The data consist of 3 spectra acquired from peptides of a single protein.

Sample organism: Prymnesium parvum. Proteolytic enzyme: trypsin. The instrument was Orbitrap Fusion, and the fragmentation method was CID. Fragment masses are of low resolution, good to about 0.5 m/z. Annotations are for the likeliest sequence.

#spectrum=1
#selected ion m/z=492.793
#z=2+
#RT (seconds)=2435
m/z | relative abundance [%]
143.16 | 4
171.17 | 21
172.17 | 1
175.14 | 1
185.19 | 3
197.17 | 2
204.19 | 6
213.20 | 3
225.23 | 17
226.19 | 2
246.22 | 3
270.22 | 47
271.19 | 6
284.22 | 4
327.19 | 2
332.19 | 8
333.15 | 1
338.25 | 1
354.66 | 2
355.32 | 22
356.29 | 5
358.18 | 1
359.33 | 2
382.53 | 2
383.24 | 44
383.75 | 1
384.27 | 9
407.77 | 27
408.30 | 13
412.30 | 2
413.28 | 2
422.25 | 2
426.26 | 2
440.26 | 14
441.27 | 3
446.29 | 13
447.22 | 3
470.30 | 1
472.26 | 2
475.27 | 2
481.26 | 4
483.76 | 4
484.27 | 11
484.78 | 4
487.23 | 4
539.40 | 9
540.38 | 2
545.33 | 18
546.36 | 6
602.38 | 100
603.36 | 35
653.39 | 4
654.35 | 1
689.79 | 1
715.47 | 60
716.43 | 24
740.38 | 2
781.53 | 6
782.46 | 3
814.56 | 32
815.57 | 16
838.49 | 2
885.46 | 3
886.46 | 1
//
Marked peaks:
143.16,a2
171.17,b2
204.19,y2
270.22,b3
332.19,y4
355.32,a4
383.24,b4
407.77,y9^2+
412.30,a5
422.25,b5-H2O
440.26,b5
441.27,b5 iso1
446.29,y5
447.22,y5 iso1
539.40,b6
540.38,b6 iso1
545.33,y6
546.36,y6 iso1
602.38,y7
603.36,y7 iso1
653.39,b7
654.35,b7 iso1
715.47,y8
716.43,y8 iso1
781.53,b9
782.46,b9 iso1
814.56,y9
815.57,y9 iso1
838.49,b10
885.46,y10
886.46,y10 iso1
Top hit: VAVIGVNGAGK (confident, 99%)

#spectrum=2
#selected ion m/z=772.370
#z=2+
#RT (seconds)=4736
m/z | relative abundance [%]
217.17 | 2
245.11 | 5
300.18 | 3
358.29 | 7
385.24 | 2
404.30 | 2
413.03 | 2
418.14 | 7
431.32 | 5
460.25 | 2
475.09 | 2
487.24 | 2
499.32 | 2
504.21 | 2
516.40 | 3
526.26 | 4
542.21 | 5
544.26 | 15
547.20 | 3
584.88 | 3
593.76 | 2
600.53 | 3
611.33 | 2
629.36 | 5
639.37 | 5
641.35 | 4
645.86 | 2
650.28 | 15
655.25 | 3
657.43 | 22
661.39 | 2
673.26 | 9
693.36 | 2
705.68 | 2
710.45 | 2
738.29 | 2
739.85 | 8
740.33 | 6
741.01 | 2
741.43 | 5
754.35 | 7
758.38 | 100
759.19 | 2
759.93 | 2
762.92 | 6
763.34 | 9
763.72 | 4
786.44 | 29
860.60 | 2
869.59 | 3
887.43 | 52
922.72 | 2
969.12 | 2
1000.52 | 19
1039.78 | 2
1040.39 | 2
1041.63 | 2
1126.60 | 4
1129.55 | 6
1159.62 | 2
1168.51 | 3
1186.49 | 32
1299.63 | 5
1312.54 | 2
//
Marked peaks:
217.17,a2
245.11,b2
358.29,b3
418.14,y4
516.40,a5
526.26,b5-H2O
544.26,b5
547.20,y5
629.36,a6
639.37,b6-H2O
641.35,y12-H2O^2+
650.28,y12^2+
657.43,b6
661.39,y6
740.33,y7-H2O
758.38,y7
759.19,y7 iso1
763.34,parent-H2O^2+
786.44,b7
887.43,y8
1000.52,y9
1126.60,b10
1129.55,y10
1168.51,y11-H2O
1186.49,y11
1299.63,y12
1312.54,b12
Top hit: MLIGELEPNEGEGR (confident, 99%)

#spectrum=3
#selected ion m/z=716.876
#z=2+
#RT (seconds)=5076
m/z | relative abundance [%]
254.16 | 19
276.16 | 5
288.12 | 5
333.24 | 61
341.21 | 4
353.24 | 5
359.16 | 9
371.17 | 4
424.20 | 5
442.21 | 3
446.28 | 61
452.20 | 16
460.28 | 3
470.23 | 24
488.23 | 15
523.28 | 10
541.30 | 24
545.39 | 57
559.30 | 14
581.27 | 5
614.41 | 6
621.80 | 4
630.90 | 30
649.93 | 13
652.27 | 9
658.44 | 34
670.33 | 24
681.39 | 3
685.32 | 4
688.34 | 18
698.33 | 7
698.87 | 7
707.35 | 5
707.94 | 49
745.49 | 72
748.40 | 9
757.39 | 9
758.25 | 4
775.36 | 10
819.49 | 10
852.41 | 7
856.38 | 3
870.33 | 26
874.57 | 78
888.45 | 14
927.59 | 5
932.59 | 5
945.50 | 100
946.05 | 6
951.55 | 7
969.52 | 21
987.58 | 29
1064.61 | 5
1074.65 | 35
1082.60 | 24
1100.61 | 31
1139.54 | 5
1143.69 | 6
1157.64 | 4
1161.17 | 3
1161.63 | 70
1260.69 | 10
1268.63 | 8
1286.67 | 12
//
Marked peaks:
254.16,b3-H2O
276.16,y2
333.24,y3
341.21,b4-H2O
359.16,b4
446.28,y4
460.28,a5
470.23,b5-H2O
488.23,b5
541.30,b6-H2O
545.39,y5
559.30,b6
581.27,y11^2+
630.90,y12^2+
658.44,y6
670.33,b7-H2O
681.39,y13^2+
688.34,b7
707.94,parent-H2O^2+
745.49,y7
757.39,b8-H2O
758.25,b8-H2O iso1
775.36,b8
874.57,y8
888.45,b9
927.59,y9-H2O
945.50,y9
969.52,b10-H2O
987.58,b10
1074.65,y10
1082.60,b11-H2O
1100.61,b11
1139.54,b12-H2O
1143.69,y11-H2O
1157.64,b12
1161.63,y11
1260.69,y12
1268.63,b13-H2O
1286.67,b13
Top hit: ATVSEAESIVLGEK (confident, 99%)

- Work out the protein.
  ABC transporter domain-containing protein (AB1Y20_005507, A0AB34J6F6).

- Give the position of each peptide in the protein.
  ATVSEAESIVLGEK (365-378), VAVIGVNGAGK (676-686), MLIGELEPNEGEGR (692-705).

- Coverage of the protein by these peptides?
  39 of 1045 amino acid residues (4%).